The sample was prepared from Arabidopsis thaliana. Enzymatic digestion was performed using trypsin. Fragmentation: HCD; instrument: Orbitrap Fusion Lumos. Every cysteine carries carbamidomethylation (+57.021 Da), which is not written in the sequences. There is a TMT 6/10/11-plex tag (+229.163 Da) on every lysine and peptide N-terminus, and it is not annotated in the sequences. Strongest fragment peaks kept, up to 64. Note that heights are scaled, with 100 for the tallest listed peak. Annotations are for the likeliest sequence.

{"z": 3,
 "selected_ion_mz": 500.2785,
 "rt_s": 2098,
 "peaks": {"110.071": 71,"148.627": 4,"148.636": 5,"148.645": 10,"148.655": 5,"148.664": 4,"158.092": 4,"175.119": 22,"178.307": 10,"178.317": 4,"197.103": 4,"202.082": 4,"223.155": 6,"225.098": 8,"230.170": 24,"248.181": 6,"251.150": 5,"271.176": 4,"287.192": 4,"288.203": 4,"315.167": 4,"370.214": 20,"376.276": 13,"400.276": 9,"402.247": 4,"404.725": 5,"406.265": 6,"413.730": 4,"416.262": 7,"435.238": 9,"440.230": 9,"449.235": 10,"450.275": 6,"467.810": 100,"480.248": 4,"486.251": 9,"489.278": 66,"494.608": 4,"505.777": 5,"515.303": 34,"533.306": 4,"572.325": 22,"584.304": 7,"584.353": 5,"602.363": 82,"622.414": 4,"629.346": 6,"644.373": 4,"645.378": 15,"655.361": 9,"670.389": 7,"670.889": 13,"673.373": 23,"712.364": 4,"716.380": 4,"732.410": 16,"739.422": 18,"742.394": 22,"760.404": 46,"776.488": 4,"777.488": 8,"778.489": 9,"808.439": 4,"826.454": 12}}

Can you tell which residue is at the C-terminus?
Arginine, symbol R.

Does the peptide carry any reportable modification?
Nope.

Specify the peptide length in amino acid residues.
Residue count: 12.

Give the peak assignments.
175.119 is y1; 288.203 is y2; 402.247 is y3; 489.278 is y4; 602.363 is y5; 739.422 is y6; 370.214 is y6²⁺; 826.454 is y7; 413.730 is y7²⁺; 287.192 is b1; 400.276 is b2; 515.303 is b3; 572.325 is b4; 673.373 is b5; 760.404 is b6; 449.235 is b7²⁺; 505.777 is b8²⁺; 158.092 is y1-NH3; 271.176 is y2-NH3; 584.353 is y5-H2O; 808.439 is y7-H2O; 404.725 is y7-H2O²⁺; 655.361 is b5-H2O; 742.394 is b6-H2O; 440.230 is b7-H2O²⁺; 645.378 is a5; 732.410 is a6; 197.103 is int. SH-CO; 202.082 is int. SN; 223.155 is int. HL-CO; 225.098 is int. SH; 251.150 is int. HL; 315.167 is int. LSN; 110.071 is imm(H); 230.170 is intact tag

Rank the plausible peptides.
1) GLDGTSHLSNIR (99%)

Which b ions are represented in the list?
b1, b2, b3, b4, b5, b6, b7 and b8.

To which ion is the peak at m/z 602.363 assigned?
The ion at m/z 602.363 is y5, corresponding to the last 5 residues (LSNIR), charge 1+.